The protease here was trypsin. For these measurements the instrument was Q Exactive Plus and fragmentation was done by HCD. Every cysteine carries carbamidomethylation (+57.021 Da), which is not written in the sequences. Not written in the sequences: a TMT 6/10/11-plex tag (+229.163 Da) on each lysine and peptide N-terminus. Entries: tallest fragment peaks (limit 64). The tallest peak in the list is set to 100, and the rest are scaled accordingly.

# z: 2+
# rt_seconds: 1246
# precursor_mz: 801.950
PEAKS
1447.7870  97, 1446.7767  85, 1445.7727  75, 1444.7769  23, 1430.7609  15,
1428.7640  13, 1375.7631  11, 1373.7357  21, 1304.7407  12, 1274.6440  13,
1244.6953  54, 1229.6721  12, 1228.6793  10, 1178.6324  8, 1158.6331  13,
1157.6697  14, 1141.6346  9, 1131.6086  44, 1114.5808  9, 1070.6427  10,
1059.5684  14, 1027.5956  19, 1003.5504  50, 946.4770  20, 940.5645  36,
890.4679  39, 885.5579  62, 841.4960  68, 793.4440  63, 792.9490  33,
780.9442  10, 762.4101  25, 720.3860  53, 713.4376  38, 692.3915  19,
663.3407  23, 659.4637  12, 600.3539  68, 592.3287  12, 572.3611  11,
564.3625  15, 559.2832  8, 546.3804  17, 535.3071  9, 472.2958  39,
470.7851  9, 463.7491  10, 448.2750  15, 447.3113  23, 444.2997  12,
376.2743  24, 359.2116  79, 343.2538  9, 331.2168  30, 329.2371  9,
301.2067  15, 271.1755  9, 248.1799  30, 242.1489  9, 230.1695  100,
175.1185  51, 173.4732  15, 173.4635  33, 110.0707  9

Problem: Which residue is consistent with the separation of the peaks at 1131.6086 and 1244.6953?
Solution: The residue matching the gap of 113.0867 is leucine or isoleucine (L/I), residue mass 113.0841.

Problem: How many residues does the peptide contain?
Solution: Number of residues: 12.

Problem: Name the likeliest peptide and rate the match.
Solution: {"ELQLQVSNSSLR": 0.99}

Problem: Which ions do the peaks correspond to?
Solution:
whole tag: 230.1695
b1: 359.2116
b5: 841.4960
b3: 600.3539
prec-NH3^2+: 793.4440
y11: 1244.6953
y1: 175.1185
y9: 1003.5504
y10: 1131.6086
b2: 472.2958
y8: 890.4679
b4: 713.4376
b6: 940.5645
prec-H2O^2+: 792.9490
a1: 331.2168
y7: 762.4101
y6: 663.3407
b7: 1027.5956
b9 M+1: 1229.6721
a2: 444.2997
a3: 572.3611
b9: 1228.6793
b8: 1141.6346
y10-NH3: 1114.5808
y2-NH3: 271.1755
internal LQ: 242.1489
y5-NH3: 559.2832

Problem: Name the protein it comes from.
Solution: Putative ADP-ribosylation factor-binding protein (CTHT_0017470, G0S2J7, Chaetomium thermophilum), residues 525 to 536.